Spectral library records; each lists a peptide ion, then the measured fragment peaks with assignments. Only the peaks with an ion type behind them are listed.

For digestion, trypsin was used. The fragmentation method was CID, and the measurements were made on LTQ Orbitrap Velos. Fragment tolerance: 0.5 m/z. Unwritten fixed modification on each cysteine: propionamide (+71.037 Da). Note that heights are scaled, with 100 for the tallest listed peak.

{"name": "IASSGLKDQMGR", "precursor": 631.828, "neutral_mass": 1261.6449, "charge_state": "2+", "mz": [539.95,575.46,623.02,606.27,491.26,734.37,772.47,496.44,1078.66,904.53,530.96,847.45,516.31,735.36,773.44,991.55,607.39,492.29,501.33,1079.56,905.54,452.86,754.46,474.23,473.24,848.52,511.38,416.21,992.59,363.19,588.37,398.24,1031.53,529.37,232.13,341.19,1088.51], "intensity": [100,55,54,35,34,30,24,20,18,18,14,12,10,9,9,9,8,7,7,7,7,6,6,5,4,4,4,4,3,3,3,3,2,2,2,2,2], "assignment": ["y10(2+)","y11(2+)","p-H2O(2+)","y5","y4","y6","b8","y9(2+)","y10","y8","y10-H2O(2+)","y7","b10(2+)","y6+i","b8+i","y9","y5+i","y4+i","a6","y10+i","y8+i","y8(2+)","b8-H2O","y4-NH3","y4-H2O","y7+i","b6-H2O","b5","y9+i","y3","y5-H2O","b5-H2O","b10","b6","y2","b4-H2O","b11"]}
Assignment confidence: confident

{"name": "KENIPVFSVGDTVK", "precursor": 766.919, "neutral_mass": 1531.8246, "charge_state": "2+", "mz": [1048.65,1049.63,758.17,485.30,468.27,1404.87,1275.76,457.28,1186.78,852.50,705.45,1276.78,1405.95,828.59,467.31,258.09,1161.81,681.51,618.38,1187.66,951.61,1030.65,853.56,519.30,355.18,1014.66,706.49,347.22,486.39,469.32,1162.75,1287.74,1015.74,829.65], "intensity": [100,56,17,13,8,8,7,7,7,7,7,6,5,4,4,4,4,3,3,3,3,3,3,3,3,3,3,3,3,2,2,2,2,2], "assignment": ["y10","y10+i","p-H2O(2+)","b4","b4-NH3","y13","y12","a4","b11","y8","y7","y12+i","y13+i","b7","b4-H2O","b2","y11","b6","y6","b11+i","y9","y10-H2O","y8+i","y5","b3-NH3","b9","y7+i","y3","b4+i","b4-NH3+i","y11+i","b12","b9+i","b7+i"]}
Assignment confidence: confident

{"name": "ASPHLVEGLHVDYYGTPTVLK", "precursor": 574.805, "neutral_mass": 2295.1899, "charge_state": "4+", "mz": [707.71,710.09,557.45,820.22,870.73,558.44], "intensity": [100,85,45,44,20,16], "assignment": ["y19-H2O(3+)","b13(2+)","y5","b15(2+)","b16(2+)","y5+i"]}
Assignment confidence: confident